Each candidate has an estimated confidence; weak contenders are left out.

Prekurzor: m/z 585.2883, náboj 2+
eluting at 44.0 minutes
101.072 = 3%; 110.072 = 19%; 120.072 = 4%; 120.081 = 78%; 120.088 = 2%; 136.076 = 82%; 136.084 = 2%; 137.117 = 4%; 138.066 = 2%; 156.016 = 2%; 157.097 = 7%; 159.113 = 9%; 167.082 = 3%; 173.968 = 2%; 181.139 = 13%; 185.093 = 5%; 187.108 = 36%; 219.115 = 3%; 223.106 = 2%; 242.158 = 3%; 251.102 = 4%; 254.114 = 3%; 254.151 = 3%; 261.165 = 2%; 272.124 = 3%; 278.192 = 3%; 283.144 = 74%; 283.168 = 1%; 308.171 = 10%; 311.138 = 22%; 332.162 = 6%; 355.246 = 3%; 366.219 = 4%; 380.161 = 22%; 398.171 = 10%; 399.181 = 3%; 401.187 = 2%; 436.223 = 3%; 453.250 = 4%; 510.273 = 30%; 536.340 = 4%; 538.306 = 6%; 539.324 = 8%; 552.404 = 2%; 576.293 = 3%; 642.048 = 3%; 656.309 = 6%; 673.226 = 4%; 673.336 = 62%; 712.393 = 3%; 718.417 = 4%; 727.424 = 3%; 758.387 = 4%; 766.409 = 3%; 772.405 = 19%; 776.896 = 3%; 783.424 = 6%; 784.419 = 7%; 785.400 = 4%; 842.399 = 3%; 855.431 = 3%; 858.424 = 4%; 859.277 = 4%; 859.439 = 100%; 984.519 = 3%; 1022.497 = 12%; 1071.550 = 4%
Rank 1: FYSVYGSGQR[Label:13C(6)] 0.99
Modifications: a heavy SILAC label on R10; Elemental formula: C47[13C]6H74N14O16; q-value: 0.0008; Source protein: Small ribosomal subunit protein mS23 (MRPS23, Q9Y3D9); Location: 74-83; Species: Homo sapiens; Order not fixed by the main ion series: G8-Q9
Interpreted peaks:
101.072  imm. Q
120.081  imm. F
136.076  imm. Y
159.113  SV-CO internal
181.139  y1
187.108  SV internal
223.106  YS-CO internal
251.102  YS internal
283.144  a2
311.138  b2
366.219  y3
380.161  b3-H2O
398.171  b3
436.223  y4-NH3
453.250  y4
510.273  y5
656.309  y6-NH3
673.336  y6
772.405  y7
859.439  y8
1022.497  y9

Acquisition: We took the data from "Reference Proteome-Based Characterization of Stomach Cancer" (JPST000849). The sample is from Homo sapiens. The protein sample was treated with trypsin for digestion. The instrument was Q Exactive, and the fragmentation method was HCD.